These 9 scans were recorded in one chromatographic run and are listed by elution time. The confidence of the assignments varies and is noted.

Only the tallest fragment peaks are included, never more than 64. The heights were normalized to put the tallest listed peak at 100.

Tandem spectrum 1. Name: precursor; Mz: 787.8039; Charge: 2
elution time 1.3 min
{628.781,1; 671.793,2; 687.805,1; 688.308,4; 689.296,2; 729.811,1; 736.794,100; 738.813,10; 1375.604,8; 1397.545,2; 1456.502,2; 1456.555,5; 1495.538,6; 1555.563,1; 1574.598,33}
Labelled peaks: 738.813 [parent-H3PO4++]; 1574.598 [parent]
First choice: SHSSSASSAESQDS[Phospho]K
Reliability: very weak, 10%
Close rivals: S[Phospho]HSSSASSAESQDSK - very weak, 10%; SHSSSASSAES[Phospho]QDSK - very weak, 10%; SHSSSASS[Phospho]AESQDSK - very weak, 5%
Same sequence; the site is what is uncertain.

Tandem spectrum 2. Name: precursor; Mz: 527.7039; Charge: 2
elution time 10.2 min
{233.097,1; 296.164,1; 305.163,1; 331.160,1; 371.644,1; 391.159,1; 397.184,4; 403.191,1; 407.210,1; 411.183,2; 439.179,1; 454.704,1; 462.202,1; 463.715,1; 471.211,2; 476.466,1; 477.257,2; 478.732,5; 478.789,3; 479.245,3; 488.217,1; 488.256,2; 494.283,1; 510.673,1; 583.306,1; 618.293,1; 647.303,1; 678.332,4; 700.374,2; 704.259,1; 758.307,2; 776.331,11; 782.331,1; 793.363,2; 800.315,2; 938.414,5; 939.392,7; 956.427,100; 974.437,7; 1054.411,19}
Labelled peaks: 494.283 [y3]; 305.163 [y4++]; 477.257 [y3-NH3]; 678.332 [y5-H3PO4]; 758.307 [y5-H2O]; 793.363 [y6-H3PO4]; 397.184 [y6-H3PO4++]
First choice: YDS[Phospho]DRYR
Reliability: strong, 90%
PTMs: phosphorylation on S3 | Error: +1.5 ppm | Explained intensity: 8% | Bonds covered: 2 of 6

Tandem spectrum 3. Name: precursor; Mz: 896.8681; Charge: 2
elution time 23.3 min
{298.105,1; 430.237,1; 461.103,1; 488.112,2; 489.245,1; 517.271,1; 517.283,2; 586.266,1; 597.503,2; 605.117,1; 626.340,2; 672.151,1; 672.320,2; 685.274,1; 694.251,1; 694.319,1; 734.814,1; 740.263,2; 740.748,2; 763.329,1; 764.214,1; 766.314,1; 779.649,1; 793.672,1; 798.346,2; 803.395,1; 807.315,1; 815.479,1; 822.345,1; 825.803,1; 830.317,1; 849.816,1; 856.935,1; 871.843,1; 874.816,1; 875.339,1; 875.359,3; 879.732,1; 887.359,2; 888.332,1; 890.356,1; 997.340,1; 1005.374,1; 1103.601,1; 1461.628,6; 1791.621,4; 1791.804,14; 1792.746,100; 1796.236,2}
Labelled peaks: 430.237 [y4]; 517.271 [y5]; 1103.601 [y10]; 488.112 [b3]; 766.314 [b13++]; 672.151 [b5-H2O]
First choice: Y[Phospho]EDSDKPFVDSPASR
Reliability: moderate, 80%
Close rivals: YEDS[Phospho]DKPFVDSPASR - very weak, 5%
Same sequence; the site is what is uncertain.

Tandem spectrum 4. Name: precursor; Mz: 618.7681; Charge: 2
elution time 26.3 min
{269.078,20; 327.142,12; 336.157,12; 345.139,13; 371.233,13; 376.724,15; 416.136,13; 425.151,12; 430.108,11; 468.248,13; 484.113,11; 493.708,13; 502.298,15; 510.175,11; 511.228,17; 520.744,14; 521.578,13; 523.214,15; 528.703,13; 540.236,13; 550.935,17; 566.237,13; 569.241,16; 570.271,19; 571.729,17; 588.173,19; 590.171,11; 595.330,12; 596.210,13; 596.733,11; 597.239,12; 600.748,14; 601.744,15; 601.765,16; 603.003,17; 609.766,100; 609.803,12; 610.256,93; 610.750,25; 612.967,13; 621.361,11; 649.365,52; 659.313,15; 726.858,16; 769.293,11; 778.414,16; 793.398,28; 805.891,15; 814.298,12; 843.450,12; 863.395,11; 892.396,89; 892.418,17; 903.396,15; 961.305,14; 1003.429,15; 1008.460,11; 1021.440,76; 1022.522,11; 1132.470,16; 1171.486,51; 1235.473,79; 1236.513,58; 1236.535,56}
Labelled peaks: 502.298 [y4]; 649.365 [y5]; 892.396 [y6]; 1021.440 [y7]; 511.228 [y7++]; 345.139 [b3]; 588.173 [b4]; 371.233 [y3-NH3]; 1003.429 [y7-H2O]; 609.766 [parent-H2O++]; 610.256 [parent-NH3++]; 1236.535 [parent]
First choice: NTEY[Phospho]FNQLK
Reliability: very strong, 99%
PTMs: phosphorylation on Y4 | Error: -0.6 ppm | Explained intensity: 39% | Bonds covered: 4 of 8

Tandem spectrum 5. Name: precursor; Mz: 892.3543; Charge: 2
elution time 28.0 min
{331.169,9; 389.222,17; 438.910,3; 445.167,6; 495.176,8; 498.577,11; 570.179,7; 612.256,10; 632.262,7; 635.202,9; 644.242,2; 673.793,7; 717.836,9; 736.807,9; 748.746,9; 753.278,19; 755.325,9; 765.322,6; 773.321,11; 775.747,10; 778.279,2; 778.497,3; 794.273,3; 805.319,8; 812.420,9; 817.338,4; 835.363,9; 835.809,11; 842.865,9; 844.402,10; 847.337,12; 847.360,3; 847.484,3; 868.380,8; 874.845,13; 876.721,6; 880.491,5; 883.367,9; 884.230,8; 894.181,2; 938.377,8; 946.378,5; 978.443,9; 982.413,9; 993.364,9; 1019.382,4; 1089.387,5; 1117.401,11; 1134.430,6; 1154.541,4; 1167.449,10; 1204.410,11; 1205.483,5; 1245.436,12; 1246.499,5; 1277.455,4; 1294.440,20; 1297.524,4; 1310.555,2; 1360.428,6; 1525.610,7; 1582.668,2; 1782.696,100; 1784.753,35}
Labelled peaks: 847.337 [y7]; 1019.382 [y9]; 1134.430 [y10]; 1294.440 [y11]; 835.809 [y14++]; 389.222 [b3]; 765.322 [b6]; 1117.401 [y10-NH3]; 753.278 [y13-H2O++]; 805.319 [b7-NH3]
First choice: LFQTC[Carbamidomethyl]DGDGDGY[Phospho]ISR
Reliability: moderate, 75%
Close rivals: LFQTC[Carbamidomethyl]DGDGDGYIS[Phospho]R - very weak, 15%
Same sequence; the site is what is uncertain.

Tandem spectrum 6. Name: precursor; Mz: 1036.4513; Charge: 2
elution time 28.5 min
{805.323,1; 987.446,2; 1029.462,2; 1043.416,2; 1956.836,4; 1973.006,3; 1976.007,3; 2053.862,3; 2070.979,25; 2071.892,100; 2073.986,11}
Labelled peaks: 1029.462 [y9]; 805.323 [y13++]; 1043.416 [b8]; 1956.836 [b16]; 987.446 [parent-H3PO4++]; 2071.892 [parent]
First choice: SLYVAEY[Phospho]HSEPVEDEKP
Reliability: weak, 45%
Close rivals: SLY[Phospho]VAEYHSEPVEDEKP - very weak, 10%
Same sequence; the site is what is uncertain.

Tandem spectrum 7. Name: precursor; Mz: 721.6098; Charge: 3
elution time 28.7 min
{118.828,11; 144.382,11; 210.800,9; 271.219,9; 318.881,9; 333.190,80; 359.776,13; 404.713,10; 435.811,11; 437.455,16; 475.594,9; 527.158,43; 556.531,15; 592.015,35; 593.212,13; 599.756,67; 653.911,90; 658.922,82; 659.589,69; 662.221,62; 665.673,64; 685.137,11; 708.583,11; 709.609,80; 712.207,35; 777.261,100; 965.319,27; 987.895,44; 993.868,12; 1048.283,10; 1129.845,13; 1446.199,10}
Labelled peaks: 333.190 [y2]; 599.756 [y9++]; 965.319 [b8]
First choice: STPYSAY[Phospho]DPETY[Phospho]TGHWK
Reliability: very weak, 20%
Close rivals: STPY[Phospho]SAYDPETY[Phospho]TGHWK - very weak, 15%; ST[Phospho]PYSAYDPETY[Phospho]TGHWK - very weak, 5%; S[Phospho]TPYSAYDPETY[Phospho]TGHWK - very weak, 5%
Same sequence; the site is what is uncertain.

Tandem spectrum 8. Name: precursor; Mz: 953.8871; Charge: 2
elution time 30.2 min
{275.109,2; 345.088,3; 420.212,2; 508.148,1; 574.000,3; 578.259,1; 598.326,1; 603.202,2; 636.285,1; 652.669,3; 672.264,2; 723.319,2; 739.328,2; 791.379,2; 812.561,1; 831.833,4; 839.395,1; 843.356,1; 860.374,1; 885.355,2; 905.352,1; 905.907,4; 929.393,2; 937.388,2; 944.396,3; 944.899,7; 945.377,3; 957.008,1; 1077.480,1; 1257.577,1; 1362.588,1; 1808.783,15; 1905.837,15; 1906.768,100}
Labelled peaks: 420.212 [y4]; 636.285 [y6]; 885.355 [y15++]; 860.374 [b7]; 843.356 [b7-NH3]; 929.393 [b8-H3PO4]; 831.833 [b15-H3PO4++]; 944.899 [parent-H2O++]; 945.377 [parent-NH3++]; 1906.768 [parent]
First choice: HC[Carbamidomethyl]GYTQLS[Phospho]PFSEDSAK
Reliability: strong, 90%
PTMs: carbamidomethylation on C2 and phosphorylation on S8 | Error: -0.4 ppm | Explained intensity: 64% | Bonds covered: 4 of 15

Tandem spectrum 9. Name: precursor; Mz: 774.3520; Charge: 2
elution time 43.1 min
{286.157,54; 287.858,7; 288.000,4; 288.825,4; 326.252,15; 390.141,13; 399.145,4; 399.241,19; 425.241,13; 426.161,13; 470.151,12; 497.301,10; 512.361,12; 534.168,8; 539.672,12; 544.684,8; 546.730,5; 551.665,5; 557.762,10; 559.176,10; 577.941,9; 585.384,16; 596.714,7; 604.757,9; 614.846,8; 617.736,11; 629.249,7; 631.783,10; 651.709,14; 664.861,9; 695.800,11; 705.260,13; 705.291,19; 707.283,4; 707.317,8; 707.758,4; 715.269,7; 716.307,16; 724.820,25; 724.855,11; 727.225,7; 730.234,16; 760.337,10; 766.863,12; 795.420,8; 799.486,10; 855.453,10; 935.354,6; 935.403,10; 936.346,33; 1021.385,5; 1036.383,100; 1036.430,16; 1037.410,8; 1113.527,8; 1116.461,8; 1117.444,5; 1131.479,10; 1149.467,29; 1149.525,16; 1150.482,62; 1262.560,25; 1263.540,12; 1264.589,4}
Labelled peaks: 390.141 [y2]; 705.291 [y5]; 935.354 [y7]; 1036.383 [y8]; 1149.467 [y9]; 1262.560 [y10]; 631.783 [y10++]; 724.820 [y11++]; 286.157 [b2]; 399.241 [b3]; 1131.479 [y9-H2O]; 716.307 [y11-NH3++]
First choice: VWILTDDSDIY[Phospho]K
Reliability: very strong, 99%
PTMs: phosphorylation on Y11 | Error: -4.0 ppm | Explained intensity: 37% | Bonds covered: 7 of 11

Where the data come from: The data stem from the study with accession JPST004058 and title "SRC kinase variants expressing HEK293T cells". organism=Homo sapiens. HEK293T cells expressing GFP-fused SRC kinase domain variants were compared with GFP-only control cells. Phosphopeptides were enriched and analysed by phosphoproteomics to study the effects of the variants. Experimental condition: strain: HEK293T; material: cell lysate; extract: TiO2 phosphopeptide enrichment. enzyme=trypsin.